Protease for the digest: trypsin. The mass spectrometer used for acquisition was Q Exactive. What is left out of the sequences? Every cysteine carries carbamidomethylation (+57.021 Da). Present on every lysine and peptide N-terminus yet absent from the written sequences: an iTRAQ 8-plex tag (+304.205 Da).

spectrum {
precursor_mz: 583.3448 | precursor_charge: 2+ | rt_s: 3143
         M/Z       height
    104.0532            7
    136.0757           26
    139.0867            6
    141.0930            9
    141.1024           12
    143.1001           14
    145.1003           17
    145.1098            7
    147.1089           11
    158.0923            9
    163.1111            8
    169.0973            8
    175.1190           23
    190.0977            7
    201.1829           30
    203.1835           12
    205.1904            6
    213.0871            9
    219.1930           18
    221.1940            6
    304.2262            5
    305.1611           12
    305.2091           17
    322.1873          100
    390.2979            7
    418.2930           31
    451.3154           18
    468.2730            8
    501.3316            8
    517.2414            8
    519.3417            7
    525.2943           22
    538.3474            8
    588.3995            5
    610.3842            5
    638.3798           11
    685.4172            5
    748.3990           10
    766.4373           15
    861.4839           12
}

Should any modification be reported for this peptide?
The answer is no.

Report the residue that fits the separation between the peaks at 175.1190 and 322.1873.
The gap amounts to 147.0683; the matching residue is phenylalanine (F) at residue mass 147.0684.

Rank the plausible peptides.
#1 ITLPDFR, probability 95%

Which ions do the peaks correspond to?
158.0923 y1-NH3
175.1190 y1
305.1611 y2-NH3
322.1873 y2
390.2979 a1
418.2930 b1
501.3316 b2-H2O
517.2414 y4-NH3
519.3417 b2
748.3990 y6

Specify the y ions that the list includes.
y1, y2 and y6.